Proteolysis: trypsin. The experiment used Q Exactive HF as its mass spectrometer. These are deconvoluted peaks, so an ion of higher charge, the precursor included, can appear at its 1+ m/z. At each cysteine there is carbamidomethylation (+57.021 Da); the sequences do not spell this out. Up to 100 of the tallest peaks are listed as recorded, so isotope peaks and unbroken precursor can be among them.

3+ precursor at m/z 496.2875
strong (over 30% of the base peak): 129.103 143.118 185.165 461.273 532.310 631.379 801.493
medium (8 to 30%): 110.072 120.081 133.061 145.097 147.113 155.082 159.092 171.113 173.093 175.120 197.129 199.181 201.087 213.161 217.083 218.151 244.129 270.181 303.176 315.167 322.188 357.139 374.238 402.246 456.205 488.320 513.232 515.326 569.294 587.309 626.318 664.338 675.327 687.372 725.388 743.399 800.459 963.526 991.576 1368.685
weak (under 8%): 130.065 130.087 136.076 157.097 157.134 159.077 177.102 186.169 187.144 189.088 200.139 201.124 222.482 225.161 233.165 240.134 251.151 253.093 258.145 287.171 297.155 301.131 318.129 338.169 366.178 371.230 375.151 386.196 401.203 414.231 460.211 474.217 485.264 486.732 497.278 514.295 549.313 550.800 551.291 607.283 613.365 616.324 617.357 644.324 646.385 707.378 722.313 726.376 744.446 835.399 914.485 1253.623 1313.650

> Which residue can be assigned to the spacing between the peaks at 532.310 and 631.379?
Measured gap 99.069 versus residue mass 99.068: a match to valine (V).

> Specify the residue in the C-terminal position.
K = lysine.

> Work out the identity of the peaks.
m/z 147.113: y1
m/z 218.151: y2
m/z 374.238: y4
m/z 461.273: y5
m/z 532.310: y6
m/z 631.379: y7
m/z 801.493: y9
m/z 213.161: b2
m/z 587.309: b6
m/z 743.399: b8
m/z 129.103: y1-H2O
m/z 130.087: y1-NH3
m/z 200.139: y2-H2O
m/z 201.124: y2-NH3
m/z 514.295: y6-H2O
m/z 258.145: y6-NH3^2
m/z 613.365: y7-H2O
m/z 569.294: b6-H2O
m/z 725.388: b8-H2O
m/z 185.165: a2
m/z 143.118: int GI-CO
m/z 157.097: int GV
m/z 159.077: int TG
m/z 171.113: int GI
m/z 189.088: int SE-CO
m/z 217.083: int SE
m/z 244.129: int SGV
m/z 270.181: int VGI
m/z 315.167: int TGVG
m/z 318.129: int SET
m/z 371.230: int IVAS
m/z 375.151: int SETG
m/z 186.169: a2+i

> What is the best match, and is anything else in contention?
LVSETGVGIVASGVAK
How sure: 0.99
Other candidates: n/a

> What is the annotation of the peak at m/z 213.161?
The ion observed at m/z 213.161 is b2. It represents the first 2 residues (LV), charge 1+.

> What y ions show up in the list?
y1, y2, y4, y5, y6, y7 and y9.

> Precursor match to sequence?
Since the calculated m/z is 496.2874, the error works out to +0.3 ppm.